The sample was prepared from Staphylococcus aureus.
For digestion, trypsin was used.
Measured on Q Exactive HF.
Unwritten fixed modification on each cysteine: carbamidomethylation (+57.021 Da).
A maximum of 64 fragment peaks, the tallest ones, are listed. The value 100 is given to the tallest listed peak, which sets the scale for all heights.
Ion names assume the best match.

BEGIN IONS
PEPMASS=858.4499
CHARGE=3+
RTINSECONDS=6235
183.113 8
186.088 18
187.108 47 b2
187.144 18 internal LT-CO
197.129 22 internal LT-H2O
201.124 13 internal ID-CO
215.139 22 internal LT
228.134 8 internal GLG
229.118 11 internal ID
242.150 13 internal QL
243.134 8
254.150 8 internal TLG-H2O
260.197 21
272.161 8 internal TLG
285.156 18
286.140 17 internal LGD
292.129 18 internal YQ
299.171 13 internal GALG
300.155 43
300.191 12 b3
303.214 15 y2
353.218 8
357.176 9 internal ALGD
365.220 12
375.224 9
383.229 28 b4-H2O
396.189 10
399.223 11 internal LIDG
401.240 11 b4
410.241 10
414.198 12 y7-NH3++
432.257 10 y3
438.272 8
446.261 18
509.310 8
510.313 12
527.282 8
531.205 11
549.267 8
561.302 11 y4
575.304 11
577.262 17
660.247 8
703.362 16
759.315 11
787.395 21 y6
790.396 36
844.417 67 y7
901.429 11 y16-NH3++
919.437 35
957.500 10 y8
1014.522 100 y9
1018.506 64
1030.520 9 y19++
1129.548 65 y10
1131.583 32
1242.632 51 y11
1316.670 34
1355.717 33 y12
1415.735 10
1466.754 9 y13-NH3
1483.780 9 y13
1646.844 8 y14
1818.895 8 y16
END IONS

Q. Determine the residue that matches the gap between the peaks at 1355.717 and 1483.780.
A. gap=128.063; residue=glutamine (Q); residue mass=128.059

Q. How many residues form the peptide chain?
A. 24 amino acid residues.

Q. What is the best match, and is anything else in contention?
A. SVLTLGALGDYQLIDGLGPEEEKR (confidence 99%)